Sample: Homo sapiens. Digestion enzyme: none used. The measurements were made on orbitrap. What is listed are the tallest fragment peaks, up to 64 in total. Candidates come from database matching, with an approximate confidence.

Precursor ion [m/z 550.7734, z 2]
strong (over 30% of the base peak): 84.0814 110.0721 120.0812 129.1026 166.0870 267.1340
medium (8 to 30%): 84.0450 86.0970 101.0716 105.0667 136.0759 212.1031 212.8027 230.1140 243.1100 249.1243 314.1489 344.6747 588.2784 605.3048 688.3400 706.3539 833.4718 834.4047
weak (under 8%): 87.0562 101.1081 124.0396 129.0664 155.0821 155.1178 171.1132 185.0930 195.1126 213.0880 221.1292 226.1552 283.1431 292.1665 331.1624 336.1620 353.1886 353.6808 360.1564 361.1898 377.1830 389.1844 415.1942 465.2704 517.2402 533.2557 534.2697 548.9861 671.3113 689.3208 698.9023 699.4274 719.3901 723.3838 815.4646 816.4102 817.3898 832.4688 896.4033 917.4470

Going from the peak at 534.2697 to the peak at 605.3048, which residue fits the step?
The gap equals 71.0351 and corresponds to alanine (A), which has a residue mass of 71.0371.

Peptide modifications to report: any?
No modifications to list.

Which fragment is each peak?
- imm Q-NH3, 84.0450
- imm K-NH3, 84.0814
- imm N, 87.0562
- imm Q, 101.0716
- a1, 101.1081
- imm F, 120.0812
- imm Y, 136.0759
- y1, 166.0870
- internal TQ-H2O, 212.1031
- internal TQ, 230.1140
- internal NQ, 243.1100
- y2-H2O, 249.1243
- y2, 267.1340
- b2, 292.1665
- internal NQA, 314.1489
- internal TQT, 331.1624
- b6-H2O++, 344.6747
- b6++, 353.6808
- y3-H2O, 377.1830
- b3-NH3, 389.1844
- internal NQAT, 415.1942
- b4-NH3, 517.2402
- b4, 534.2697
- b5-NH3, 588.2784
- b5, 605.3048
- b6-H2O, 688.3400
- b6-NH3, 689.3208
- b6, 706.3539
- b7-H2O, 816.4102
- b7-NH3, 817.3898
- b7, 834.4047
- b8-H2O, 917.4470

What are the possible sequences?
1) KYNQATQTF | 99%